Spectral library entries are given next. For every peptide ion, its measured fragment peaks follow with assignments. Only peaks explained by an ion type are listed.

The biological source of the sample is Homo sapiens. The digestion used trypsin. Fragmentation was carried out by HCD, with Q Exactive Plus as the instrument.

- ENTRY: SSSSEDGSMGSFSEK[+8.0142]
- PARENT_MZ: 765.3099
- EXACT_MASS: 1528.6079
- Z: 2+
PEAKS
155.127(100.00) = y1
157.061(38.34) = b2-H2O
175.072(56.85) = b2
189.087(9.58) = internal SE-CO
199.072(14.99) = internal SE-H2O
217.082(24.81) = internal SE
244.093(48.84) = b3-H2O
262.104(8.46) = b3
266.159(21.17) = y2-H2O
284.171(34.21) = y2
286.105(26.11) = internal SSE-H2O
304.115(12.79) = internal SSE
331.126(20.14) = b4-H2O
371.202(44.74) = y3
518.272(22.84) = y4
605.302(21.79) = y5
644.318(8.60) = y6-H2O
662.325(66.15) = y6
793.364(42.15) = y7
880.392(28.31) = y8
919.402(9.88) = y9-H2O
937.418(83.01) = y9
1034.432(8.71) = y10-H2O
1052.443(95.41) = y10
1163.474(13.78) = y11-H2O
1181.487(40.96) = y11
1268.524(31.96) = y12
Confidence in the match: 0.99

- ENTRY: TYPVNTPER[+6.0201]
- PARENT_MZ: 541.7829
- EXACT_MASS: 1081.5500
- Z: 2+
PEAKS
136.076(13.66) = Imm-Y
169.134(41.67) = internal PV-CO
181.139(7.29) = y1
197.129(18.04) = internal PV
227.103(1.17) = internal PE
237.124(93.90) = a2
265.119(8.53) = b2
311.172(5.39) = internal PVN
390.208(5.11) = y3-NH3
400.722(4.72) = y7-H2O²⁺
401.217(4.40) = y7-NH3²⁺
407.235(9.19) = y3
409.727(44.17) = y7²⁺
412.222(3.14) = internal PVNT
491.259(2.44) = y8²⁺
508.282(9.78) = y4
604.318(3.18) = y5-H2O
605.301(4.20) = y5-NH3
622.326(61.91) = y5
704.369(1.68) = y6-NH3
721.395(25.10) = y6
800.437(1.71) = y7-H2O
801.418(3.92) = y7-NH3
818.448(100.00) = y7
Confidence in the match: 0.99